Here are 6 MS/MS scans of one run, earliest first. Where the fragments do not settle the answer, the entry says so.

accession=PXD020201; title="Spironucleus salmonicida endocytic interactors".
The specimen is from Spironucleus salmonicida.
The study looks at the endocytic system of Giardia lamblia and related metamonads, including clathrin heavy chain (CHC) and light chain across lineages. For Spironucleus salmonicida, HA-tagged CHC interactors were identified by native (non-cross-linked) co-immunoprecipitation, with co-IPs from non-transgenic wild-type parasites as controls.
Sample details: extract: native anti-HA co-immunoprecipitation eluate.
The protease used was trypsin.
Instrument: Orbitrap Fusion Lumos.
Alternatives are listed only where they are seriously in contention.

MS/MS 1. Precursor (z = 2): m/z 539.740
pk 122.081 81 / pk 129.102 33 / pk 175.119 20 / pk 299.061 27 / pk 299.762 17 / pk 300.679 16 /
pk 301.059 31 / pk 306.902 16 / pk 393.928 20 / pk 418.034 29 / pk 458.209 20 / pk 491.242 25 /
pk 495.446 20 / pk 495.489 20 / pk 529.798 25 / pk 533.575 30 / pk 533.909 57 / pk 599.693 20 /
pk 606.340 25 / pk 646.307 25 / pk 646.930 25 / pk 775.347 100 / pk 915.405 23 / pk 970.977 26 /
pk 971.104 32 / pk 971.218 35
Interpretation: VGM[Oxidation]ENGNWR (very likely)
Peak identities:
pk 122.081 81 = n/a / pk 129.102 33 = a2 / pk 175.119 20 = y1 / pk 299.061 27 = n/a / pk 299.762 17 = n/a / pk 300.679 16 = n/a /
pk 301.059 31 = n/a / pk 306.902 16 = n/a / pk 393.928 20 = n/a / pk 418.034 29 = n/a / pk 458.209 20 = y3-NH3 / pk 491.242 25 = n/a /
pk 495.446 20 = n/a / pk 495.489 20 = n/a / pk 529.798 25 = n/a / pk 533.575 30 = n/a / pk 533.909 57 = n/a / pk 599.693 20 = n/a /
pk 606.340 25 = n/a / pk 646.307 25 = y5 / pk 646.930 25 = n/a / pk 775.347 100 = y6 / pk 915.405 23 = y8-CH4SO / pk 970.977 26 = n/a /
pk 971.104 32 = n/a / pk 971.218 35 = n/a

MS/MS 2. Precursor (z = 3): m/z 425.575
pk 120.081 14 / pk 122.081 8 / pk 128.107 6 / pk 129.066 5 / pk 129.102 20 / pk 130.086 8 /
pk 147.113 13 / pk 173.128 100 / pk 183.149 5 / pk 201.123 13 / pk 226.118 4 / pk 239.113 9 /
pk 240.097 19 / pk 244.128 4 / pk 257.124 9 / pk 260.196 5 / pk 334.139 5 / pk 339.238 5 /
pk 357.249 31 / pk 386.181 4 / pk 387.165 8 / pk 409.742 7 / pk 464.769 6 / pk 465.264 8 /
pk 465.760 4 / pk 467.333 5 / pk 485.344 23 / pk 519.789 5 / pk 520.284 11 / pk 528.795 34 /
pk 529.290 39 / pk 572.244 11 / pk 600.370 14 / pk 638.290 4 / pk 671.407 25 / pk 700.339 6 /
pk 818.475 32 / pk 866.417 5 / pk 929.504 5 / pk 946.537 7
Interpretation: TVQQFADKPLK (near certain)
Peak identities:
pk 120.081 14 = Imm-F / pk 122.081 8 = n/a / pk 128.107 6 = n/a / pk 129.066 5 = n/a / pk 129.102 20 = y1-H2O / pk 130.086 8 = y1-NH3 /
pk 147.113 13 = y1 / pk 173.128 100 = a2 / pk 183.149 5 = n/a / pk 201.123 13 = b2 / pk 226.118 4 = n/a / pk 239.113 9 = n/a /
pk 240.097 19 = n/a / pk 244.128 4 = internal-DK / pk 257.124 9 = internal-QQ / pk 260.196 5 = y2 / pk 334.139 5 = internal-FAD / pk 339.238 5 = y3-H2O /
pk 357.249 31 = y3 / pk 386.181 4 = n/a / pk 387.165 8 = n/a / pk 409.742 7 = y7++ / pk 464.769 6 = y8-H2O++ / pk 465.264 8 = n/a /
pk 465.760 4 = n/a / pk 467.333 5 = y4-H2O / pk 485.344 23 = y4 / pk 519.789 5 = n/a / pk 520.284 11 = n/a / pk 528.795 34 = y9-H2O++ /
pk 529.290 39 = y9-NH3++ / pk 572.244 11 = n/a / pk 600.370 14 = y5 / pk 638.290 4 = n/a / pk 671.407 25 = y6 / pk 700.339 6 = n/a /
pk 818.475 32 = y7 / pk 866.417 5 = n/a / pk 929.504 5 = y8-NH3 / pk 946.537 7 = y8

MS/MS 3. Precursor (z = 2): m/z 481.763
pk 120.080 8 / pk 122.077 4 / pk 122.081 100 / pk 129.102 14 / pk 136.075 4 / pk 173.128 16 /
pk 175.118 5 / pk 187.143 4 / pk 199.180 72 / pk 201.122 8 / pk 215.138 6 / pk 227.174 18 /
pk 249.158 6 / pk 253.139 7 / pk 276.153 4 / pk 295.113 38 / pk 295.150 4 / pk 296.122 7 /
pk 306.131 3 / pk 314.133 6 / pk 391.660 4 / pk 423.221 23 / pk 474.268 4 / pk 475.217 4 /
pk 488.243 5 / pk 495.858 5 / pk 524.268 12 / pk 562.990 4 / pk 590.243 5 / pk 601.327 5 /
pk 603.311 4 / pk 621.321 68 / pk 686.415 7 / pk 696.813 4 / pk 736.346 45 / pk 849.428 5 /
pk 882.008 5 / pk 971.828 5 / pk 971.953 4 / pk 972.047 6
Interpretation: LIDPTFEK (near certain)
Peak identities:
pk 120.080 8 = Imm-F / pk 122.077 4 = n/a / pk 122.081 100 = n/a / pk 129.102 14 = y1-H2O / pk 136.075 4 = n/a / pk 173.128 16 = n/a /
pk 175.118 5 = n/a / pk 187.143 4 = n/a / pk 199.180 72 = a2 / pk 201.122 8 = n/a / pk 215.138 6 = n/a / pk 227.174 18 = b2 /
pk 249.158 6 = n/a / pk 253.139 7 = n/a / pk 276.153 4 = y2 / pk 295.113 38 = n/a / pk 295.150 4 = n/a / pk 296.122 7 = internal-DPT-H2O /
pk 306.131 3 = n/a / pk 314.133 6 = internal-DPT / pk 391.660 4 = n/a / pk 423.221 23 = y3 / pk 474.268 4 = n/a / pk 475.217 4 = internal-PTFE /
pk 488.243 5 = n/a / pk 495.858 5 = n/a / pk 524.268 12 = y4 / pk 562.990 4 = n/a / pk 590.243 5 = n/a / pk 601.327 5 = n/a /
pk 603.311 4 = y5-H2O / pk 621.321 68 = y5 / pk 686.415 7 = n/a / pk 696.813 4 = n/a / pk 736.346 45 = y6 / pk 849.428 5 = y7 /
pk 882.008 5 = n/a / pk 971.828 5 = n/a / pk 971.953 4 = n/a / pk 972.047 6 = n/a

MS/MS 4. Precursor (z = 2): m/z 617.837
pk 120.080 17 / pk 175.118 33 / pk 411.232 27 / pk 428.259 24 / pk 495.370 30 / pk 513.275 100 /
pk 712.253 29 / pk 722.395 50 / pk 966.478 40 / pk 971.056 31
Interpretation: LRQDFFPGVR (very likely)
Peak identities:
pk 120.080 17 = Imm-F / pk 175.118 33 = y1 / pk 411.232 27 = y4-NH3 / pk 428.259 24 = y4 / pk 495.370 30 = n/a / pk 513.275 100 = b4 /
pk 712.253 29 = n/a / pk 722.395 50 = y6 / pk 966.478 40 = n/a / pk 971.056 31 = n/a

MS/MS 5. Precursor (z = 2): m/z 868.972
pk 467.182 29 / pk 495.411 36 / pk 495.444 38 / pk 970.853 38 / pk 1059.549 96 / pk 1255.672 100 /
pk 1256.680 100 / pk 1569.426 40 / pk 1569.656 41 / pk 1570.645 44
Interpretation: GDLPVPVPANYTPIAGR (toss-up)
Peak identities:
pk 467.182 29 = n/a / pk 495.411 36 = n/a / pk 495.444 38 = n/a / pk 970.853 38 = n/a / pk 1059.549 96 = y10 / pk 1255.672 100 = y12 /
pk 1256.680 100 = y12 M+1 / pk 1569.426 40 = n/a / pk 1569.656 41 = n/a / pk 1570.645 44 = n/a

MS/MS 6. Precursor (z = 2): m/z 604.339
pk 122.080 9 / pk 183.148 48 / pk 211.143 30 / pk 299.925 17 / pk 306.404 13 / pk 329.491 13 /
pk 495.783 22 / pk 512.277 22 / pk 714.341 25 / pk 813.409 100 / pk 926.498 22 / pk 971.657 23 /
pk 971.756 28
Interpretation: LAPIVEYFQK (very likely)
Peak identities:
pk 122.080 9 = n/a / pk 183.148 48 = internal-PI-CO / pk 211.143 30 = internal-PI / pk 299.925 17 = n/a / pk 306.404 13 = n/a / pk 329.491 13 = n/a /
pk 495.783 22 = n/a / pk 512.277 22 = y8++ / pk 714.341 25 = y5 / pk 813.409 100 = y6 / pk 926.498 22 = y7 / pk 971.657 23 = n/a /
pk 971.756 28 = n/a